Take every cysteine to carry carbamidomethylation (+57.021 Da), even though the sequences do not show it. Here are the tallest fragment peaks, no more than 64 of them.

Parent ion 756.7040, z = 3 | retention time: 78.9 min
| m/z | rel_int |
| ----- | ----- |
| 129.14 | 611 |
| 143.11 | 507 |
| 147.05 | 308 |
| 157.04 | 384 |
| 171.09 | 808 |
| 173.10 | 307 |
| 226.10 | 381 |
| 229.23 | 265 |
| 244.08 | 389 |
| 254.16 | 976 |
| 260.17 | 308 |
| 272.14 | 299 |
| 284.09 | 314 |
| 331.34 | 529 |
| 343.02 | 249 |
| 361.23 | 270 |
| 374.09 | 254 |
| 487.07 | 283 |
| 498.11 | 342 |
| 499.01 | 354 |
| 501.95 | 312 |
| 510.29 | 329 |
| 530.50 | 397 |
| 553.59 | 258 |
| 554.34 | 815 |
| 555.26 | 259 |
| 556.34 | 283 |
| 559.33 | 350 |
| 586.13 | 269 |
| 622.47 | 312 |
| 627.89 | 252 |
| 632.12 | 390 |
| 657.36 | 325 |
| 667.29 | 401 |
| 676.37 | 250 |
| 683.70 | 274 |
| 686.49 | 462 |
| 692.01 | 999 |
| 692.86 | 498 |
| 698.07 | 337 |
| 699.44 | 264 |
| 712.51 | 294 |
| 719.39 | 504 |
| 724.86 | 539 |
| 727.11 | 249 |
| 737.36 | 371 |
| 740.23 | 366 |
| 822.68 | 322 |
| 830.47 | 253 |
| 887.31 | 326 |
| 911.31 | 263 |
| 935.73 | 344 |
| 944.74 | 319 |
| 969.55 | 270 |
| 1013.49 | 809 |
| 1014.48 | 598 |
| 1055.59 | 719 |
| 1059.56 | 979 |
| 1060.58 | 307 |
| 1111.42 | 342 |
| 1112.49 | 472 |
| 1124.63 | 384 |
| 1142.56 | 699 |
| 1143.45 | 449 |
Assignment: VAINEGDSNKT[+79.9663]PENSTTVALK
Confidence in the match: moderate
Alternative assignments: VAINEGDS[+79.9663]NKTPENSTTVALK [very low]
The peaks do not settle the modification site.
From protein: Karyogamy protein KAR9 (KAR9, P32526)
Precursor neutral mass: 2267.090 Da
Labelled peaks (top candidate): 1059.56 y(10); 171.09 b(2); 331.34 y(3); 143.11 a(2); 719.39 y(7); 530.50 y(10)^2; 284.09 b(3); 147.05 y(1); 260.17 y(2); 1060.58 y(10) M+1; 556.34 b(11)-H3PO4^2 or a(6); 969.55 b(18)^2; 699.44 b(7); 911.31 b(17)-NH3^2 or b(17)-H2O^2

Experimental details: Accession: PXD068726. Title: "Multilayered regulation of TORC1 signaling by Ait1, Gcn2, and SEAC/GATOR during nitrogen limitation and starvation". Source organism: Saccharomyces cerevisiae. The study examines how the TORC1 regulators Ait1, Gcn2 and SEAC/GATOR tune TORC1 signalling in budding yeast as cells shift from glutamine to proline medium and then to complete nitrogen starvation. Phosphoproteomics, with total protein measured from the enrichment flow-through, is compared across mutant strains and nitrogen conditions. Proteolytic enzyme: trypsin. The mass spectrometer used for acquisition was Orbitrap Fusion Lumos. Expect fragment mass errors of up to 0.5 m/z.